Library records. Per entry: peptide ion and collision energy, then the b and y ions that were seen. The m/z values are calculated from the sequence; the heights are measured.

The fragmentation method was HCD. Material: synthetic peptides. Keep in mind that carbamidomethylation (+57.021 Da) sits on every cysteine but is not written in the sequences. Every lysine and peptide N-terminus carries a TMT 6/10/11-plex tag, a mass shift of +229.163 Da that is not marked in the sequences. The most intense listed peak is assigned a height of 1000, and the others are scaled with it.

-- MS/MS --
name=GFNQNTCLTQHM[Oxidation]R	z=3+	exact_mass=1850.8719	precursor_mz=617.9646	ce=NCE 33
MZ         Int.       Ion
175.119    260        y1
230.110    160        y3++
287.192    110        b1
294.140    30         y4++
322.154    320        y2
344.663    210        y5++
401.205    160        y6++
434.260    700        b2
459.213    480        y3
481.221    210        y7++
531.745    240        y8++
548.303    870        b3
587.272    370        y4
588.766    90         y9++
676.362    1000       b4
688.320    840        y5
765.870    60         b11++
790.405    570        b5
801.404    440        y6
839.387    40         b12++
891.452    310        b6
961.434    390        y7
1051.483   190        b7
1062.482   160        y8
1164.567   40         b8
1176.525   40         y9
1265.615   30         b9
1393.673   30         b10

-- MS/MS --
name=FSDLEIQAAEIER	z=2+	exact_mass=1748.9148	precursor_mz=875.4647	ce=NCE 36
MZ         Int.       Ion
175.119    710        y1
304.162    90         y2
377.239    380        b1
417.246    330        y3
464.271    140        b2
546.288    50         y4
579.298    1000       b3
617.325    90         y5
688.362    120        y6
692.382    180        b4
816.421    120        y7
821.424    680        b5
929.505    230        y8
934.508    240        b6
1058.548   110        y9
1062.567   150        b7
1133.604   80         b8
1171.632   330        y10
1204.641   60         b9
1286.659   50         y11
1333.684   50         b10
1373.691   90         y12

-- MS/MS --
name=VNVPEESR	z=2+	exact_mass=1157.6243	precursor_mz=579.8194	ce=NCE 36
MZ         Int.       Ion
175.119    306        y1
262.151    1000       y2
329.239    286        b1
391.194    265        y3
443.282    490        b2
542.350    775        b3
617.289    306        y5
716.357    102        y6
768.445    326        b5
830.400    388        y7
897.488    428        b6
984.520    102        b7

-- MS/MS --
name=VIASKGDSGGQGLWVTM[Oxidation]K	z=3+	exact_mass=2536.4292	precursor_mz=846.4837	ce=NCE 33
MZ         Int.       Ion
312.683    27         y3++
329.239    301        b1
376.276    205        y1
442.323    151        b2
455.257    14         y5++
479.328    96         b5++
507.839    27         b6++
513.360    96         b3
523.311    68         y2
565.353    1000       b7++
600.392    14         b4
608.869    68         b8++
624.359    274        y3
637.379    68         b9++
665.890    68         b10++
723.427    164        y4
729.919    260        b11++
758.430    356        b12++
814.972    685        b13++
908.012    260        b14++
909.507    137        y5
957.546    178        b15++
1008.070   55         b16++
1013.046   27         y15++
1022.591   14         y6
1048.564   41         y16++
1079.612   41         y7
1105.106   55         y17++
1129.698   27         b7
1408.746   41         y11

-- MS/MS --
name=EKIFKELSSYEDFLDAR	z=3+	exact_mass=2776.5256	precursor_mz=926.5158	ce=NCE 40
MZ         Int.       Ion
175.119    220        y1
246.156    1000       y2
359.213    60         b1
361.183    30         y3
621.336    210        y5
667.444    30         b5++
716.471    80         b2
731.965    70         b6++
736.362    40         y6
788.508    20         b7++
829.555    40         b3
832.023    20         b8++
875.540    10         b9++
957.071    10         b10++
976.623    20         b4
1079.106   70         b12++
1115.500   20         y9
1202.532   20         y10
1266.696   10         b15++
1315.616   10         y11